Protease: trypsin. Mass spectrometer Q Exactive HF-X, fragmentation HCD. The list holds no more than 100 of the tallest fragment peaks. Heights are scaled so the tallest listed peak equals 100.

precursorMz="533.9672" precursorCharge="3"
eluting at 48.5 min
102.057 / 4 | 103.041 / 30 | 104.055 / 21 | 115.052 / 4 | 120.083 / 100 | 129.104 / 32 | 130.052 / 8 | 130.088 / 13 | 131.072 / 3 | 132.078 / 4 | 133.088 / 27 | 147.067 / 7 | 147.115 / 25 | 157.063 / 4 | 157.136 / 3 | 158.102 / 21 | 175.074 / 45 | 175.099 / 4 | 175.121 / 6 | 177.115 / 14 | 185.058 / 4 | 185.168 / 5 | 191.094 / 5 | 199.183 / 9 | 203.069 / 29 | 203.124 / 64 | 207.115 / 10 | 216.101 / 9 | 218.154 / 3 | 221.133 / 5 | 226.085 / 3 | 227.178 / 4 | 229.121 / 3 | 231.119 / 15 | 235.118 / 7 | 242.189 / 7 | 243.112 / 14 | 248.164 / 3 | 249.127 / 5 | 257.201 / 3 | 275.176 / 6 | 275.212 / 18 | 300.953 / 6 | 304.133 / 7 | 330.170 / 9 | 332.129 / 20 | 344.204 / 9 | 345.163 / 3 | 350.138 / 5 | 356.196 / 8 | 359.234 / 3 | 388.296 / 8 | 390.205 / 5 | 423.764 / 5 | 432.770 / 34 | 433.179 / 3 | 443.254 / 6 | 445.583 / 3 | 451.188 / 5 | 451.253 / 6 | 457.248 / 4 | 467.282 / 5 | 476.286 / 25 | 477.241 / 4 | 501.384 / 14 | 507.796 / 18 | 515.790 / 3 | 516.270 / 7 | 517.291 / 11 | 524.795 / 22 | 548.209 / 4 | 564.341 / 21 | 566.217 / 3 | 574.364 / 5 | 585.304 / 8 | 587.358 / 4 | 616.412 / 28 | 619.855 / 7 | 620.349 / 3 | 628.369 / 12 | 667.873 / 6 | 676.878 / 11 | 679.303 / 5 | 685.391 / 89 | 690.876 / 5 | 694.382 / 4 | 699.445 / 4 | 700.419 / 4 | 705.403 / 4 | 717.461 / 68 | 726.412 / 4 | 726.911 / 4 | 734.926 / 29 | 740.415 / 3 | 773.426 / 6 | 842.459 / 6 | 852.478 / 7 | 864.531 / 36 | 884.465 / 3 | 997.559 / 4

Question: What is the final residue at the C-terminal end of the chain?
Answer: It is arginine (R).

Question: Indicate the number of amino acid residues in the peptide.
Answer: It has 13 residues.

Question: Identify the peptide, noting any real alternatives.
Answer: MVNQIIVDELNRR
Chance of being right: 0.99

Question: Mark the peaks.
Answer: 102.057 -> immonium E | 104.055 -> immonium M | 175.121 -> y(1) | 203.124 -> a(2) | 231.119 -> b(2) | 344.204 -> y(5)++ | 345.163 -> b(3) | 356.196 -> internal NQI | 451.253 -> y(7)++ | 507.796 -> y(8)++ | 564.341 -> y(9)++ | 619.855 -> y(10)-NH3++ | 628.369 -> y(10)++ | 676.878 -> y(11)-NH3++ | 685.391 -> y(11)++ | 726.412 -> y(12)-NH3++ | 726.911 -> y(12)-NH3++ M+1 | 734.926 -> y(12)++ | 884.465 -> y(7)-NH3 | 997.559 -> y(8)-NH3
Probable second peptide in the scan: DSFTDLLKK, charge 2, m/z 533.80; its peaks: 147.115 -> y(1) | 203.069 -> b(2) | 275.212 -> y(2) | 350.138 -> b(3) | 388.296 -> y(3) | 451.188 -> b(4) | 501.384 -> y(4) | 566.217 -> b(5) | 616.412 -> y(5) | 679.303 -> b(6) | 717.461 -> y(6) | 864.531 -> y(7)